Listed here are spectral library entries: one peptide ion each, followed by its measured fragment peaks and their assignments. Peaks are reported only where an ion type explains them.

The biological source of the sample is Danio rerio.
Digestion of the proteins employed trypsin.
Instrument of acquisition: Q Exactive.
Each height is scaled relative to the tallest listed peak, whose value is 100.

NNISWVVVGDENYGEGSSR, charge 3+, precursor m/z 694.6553
```
159.092|23 (imm W)
171.149|13 (internal VV-CO)
173.128|11 (internal IS-CO)
175.119|23 (y1)
187.071|8 (internal GE)
199.144|10 (internal VV)
200.138|8 (internal NI-CO)
201.123|33 (internal IS)
212.066|15 (b2-NH3)
228.134|12 (internal NI)
229.093|50 (b2)
244.091|7 (internal EN)
246.123|7 (internal SW-CO)
272.124|11 (internal VGD)
274.118|25 (internal SW)
286.155|8 (internal WV)
342.176|27 (b3)
373.186|18 (internal SWV)
406.204|43 (y4)
411.197|11 (b4-H2O)
429.207|8 (b4)
472.255|10 (internal SWVV)
535.243|19 (y5)
592.267|100 (y6)
597.273|13 (b5-H2O)
697.330|13 (b6-NH3)
714.354|15 (b6)
755.329|33 (y7)
796.401|8 (b7-NH3)
813.425|7 (b7)
852.346|9 (y8-NH3)
869.372|31 (y8)
980.394|9 (y9-H2O)
998.416|18 (y9)
1113.438|10 (y10)
1153.436|17 (y11-NH3)
1170.460|48 (y11)
1269.532|20 (y12)
```
Certainty: 0.99

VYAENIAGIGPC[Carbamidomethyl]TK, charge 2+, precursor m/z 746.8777
```
127.086|9 (internal GP-CO)
129.066|8 (internal AG)
129.102|35 (y1-H2O)
130.086|10 (y1-NH3)
133.043|8 (imm C(cam))
136.076|100 (imm Y)
143.118|11 (internal GI-CO)
147.112|14 (y1)
155.081|10 (internal GP)
171.112|10 (internal GI)
200.139|14 (internal NI-CO)
201.086|13 (internal AE)
207.113|10 (internal YA-CO)
216.097|9 (internal EN-CO)
226.082|8 (internal EN-H2O)
228.133|10 (internal NI)
235.108|11 (internal YA)
235.144|56 (a2)
242.150|11 (internal IAG)
244.094|10 (internal EN)
248.159|7 (y2)
263.138|43 (b2)
315.128|15 (internal AEN)
334.176|13 (b3)
364.152|8 (internal YAE)
505.240|22 (y4)
562.265|61 (y5)
732.371|31 (y7)
803.406|48 (y8)
916.490|10 (y9)
1030.534|10 (y10)
1230.606|11 (y12)
```
Certainty: 0.99

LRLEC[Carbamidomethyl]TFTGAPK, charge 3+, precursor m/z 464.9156
```
102.055|10 (imm E)
120.081|100 (imm F)
129.102|27 (y1-H2O)
130.086|8 (y1-NH3)
133.043|11 (imm C(cam))
147.112|15 (y1)
226.154|13 (y2-H2O)
244.165|58 (y2)
253.165|10 (b2-NH3)
270.192|6 (b2)
315.202|5 (y3)
372.223|15 (y4)
473.272|21 (y5)
512.318|20 (b4)
620.340|6 (y6)
672.348|5 (b5)
755.384|7 (b6-H2O)
773.391|6 (b6)
```
Certainty: 0.99